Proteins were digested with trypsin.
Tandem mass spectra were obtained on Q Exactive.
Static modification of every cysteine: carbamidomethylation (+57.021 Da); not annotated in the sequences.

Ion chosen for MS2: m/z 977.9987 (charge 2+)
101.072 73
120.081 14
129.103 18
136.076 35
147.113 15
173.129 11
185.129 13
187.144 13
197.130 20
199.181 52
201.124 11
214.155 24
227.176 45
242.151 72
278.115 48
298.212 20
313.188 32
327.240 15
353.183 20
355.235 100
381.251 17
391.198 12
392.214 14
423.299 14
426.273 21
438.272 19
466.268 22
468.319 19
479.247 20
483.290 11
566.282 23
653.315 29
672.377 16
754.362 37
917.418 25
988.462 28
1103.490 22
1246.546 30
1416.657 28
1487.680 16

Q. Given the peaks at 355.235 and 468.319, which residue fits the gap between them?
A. The step is 113.084; leucine or isoleucine (L/I) has residue mass 113.084 and matches it.

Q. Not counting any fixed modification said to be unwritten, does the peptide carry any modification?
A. The answer is yes: methylation on E8.

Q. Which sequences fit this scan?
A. LLQLAGIE(me)DAYTSSSGSTK
Reliability: 90%
Other candidates: none in contention

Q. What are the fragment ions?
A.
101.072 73 imm(Q)
120.081 14 unassigned
129.103 18 y1-H2O
136.076 35 imm(Y)
147.113 15 y1
173.129 11 unassigned
185.129 13 internal LA
187.144 13 unassigned
197.130 20 unassigned
199.181 52 a2
201.124 11 unassigned
214.155 24 internal LQ-CO
227.176 45 b2
242.151 72 internal LQ
278.115 48 unassigned
298.212 20 unassigned
313.188 32 internal QLA
327.240 15 a3
353.183 20 unassigned
355.235 100 b3
381.251 17 unassigned
391.198 12 unassigned
392.214 14 y4
423.299 14 unassigned
426.273 21 internal LQLA
438.272 19 unassigned
466.268 22 unassigned
468.319 19 b4
479.247 20 y5
483.290 11 unassigned
566.282 23 y6
653.315 29 y7
672.377 16 unassigned
754.362 37 y8
917.418 25 y9
988.462 28 y10
1103.490 22 y11
1246.546 30 y12
1416.657 28 y14
1487.680 16 y15